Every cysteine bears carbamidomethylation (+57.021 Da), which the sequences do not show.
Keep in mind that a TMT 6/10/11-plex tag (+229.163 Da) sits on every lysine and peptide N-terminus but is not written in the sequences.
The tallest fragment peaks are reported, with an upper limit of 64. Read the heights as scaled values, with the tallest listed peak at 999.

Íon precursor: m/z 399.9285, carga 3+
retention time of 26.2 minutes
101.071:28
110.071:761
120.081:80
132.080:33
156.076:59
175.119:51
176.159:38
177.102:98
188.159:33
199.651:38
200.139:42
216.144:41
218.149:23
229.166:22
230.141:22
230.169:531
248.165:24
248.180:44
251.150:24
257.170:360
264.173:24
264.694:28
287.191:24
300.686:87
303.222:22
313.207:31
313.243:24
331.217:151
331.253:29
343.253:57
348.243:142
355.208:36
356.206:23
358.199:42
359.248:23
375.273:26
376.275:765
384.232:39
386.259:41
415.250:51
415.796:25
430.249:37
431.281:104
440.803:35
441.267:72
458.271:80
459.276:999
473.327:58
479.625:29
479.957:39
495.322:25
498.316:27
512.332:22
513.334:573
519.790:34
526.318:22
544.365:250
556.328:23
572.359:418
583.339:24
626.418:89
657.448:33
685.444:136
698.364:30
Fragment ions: 459.28 = b3+; 376.28 = y1+; 110.07 = H immonium; 513.33 = y2+; 230.17 = whole tag; 572.36 = b4+; 257.17 = y2++; 544.37 = a4+; 685.44 = b5+; 431.28 = a3+; 626.42 = y3+; 441.27 = b3-H2O+; 657.45 = a5+; 495.32 = y2-H2O+; 251.15 = internal LH; 359.25 = y1-NH3+
Sequences that fit:
1) SAALLHK (0.85)
Modified residues: only the fixed ones
Explained intensity: 72%
Cleavages seen: 4 of 6
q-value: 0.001
Precursor neutral mass: 1196.764 Da
Stretches of unproven order: S1-A3

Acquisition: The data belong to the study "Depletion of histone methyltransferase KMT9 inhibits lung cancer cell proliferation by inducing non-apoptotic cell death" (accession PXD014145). In terms of species, the sample is from Homo sapiens. Experimental condition: strain: A549; material: cells; time: 3 days after transfection; medium: DMEM with 10% fetal calf serum; mixed conditions: siControl and siKMT9alpha knock-down, 4 replicates each. The digesting enzyme was trypsin. Note that the data were acquired on Q Exactive with HCD fragmentation.